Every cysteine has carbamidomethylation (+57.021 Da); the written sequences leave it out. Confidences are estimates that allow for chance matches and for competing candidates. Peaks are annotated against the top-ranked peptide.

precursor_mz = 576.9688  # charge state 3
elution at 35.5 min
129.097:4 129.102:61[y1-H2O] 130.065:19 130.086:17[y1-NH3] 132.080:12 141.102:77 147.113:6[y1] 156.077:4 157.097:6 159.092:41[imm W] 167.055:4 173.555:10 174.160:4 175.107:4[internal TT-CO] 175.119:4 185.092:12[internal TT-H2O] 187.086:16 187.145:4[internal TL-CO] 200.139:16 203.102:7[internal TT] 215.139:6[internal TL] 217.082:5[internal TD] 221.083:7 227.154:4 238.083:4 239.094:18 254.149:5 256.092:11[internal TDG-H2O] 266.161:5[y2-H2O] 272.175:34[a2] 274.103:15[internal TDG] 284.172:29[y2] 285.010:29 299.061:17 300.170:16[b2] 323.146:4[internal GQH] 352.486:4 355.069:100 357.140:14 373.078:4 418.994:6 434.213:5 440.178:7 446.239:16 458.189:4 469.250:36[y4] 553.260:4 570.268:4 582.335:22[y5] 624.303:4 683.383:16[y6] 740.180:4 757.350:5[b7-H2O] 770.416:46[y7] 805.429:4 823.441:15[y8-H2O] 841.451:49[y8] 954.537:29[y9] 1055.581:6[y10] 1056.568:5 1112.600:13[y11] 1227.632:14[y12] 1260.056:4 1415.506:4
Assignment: IWTTDGTLASTLGQHK (0.99)
Modifications: none
Molecular formula: C76H121N21O25
Precursor neutral mass: 1727.885 Da
Stretches of unproven order: I1-W2, G13-Q14

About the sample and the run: Protease: trypsin. The peptides were measured on Orbitrap Fusion.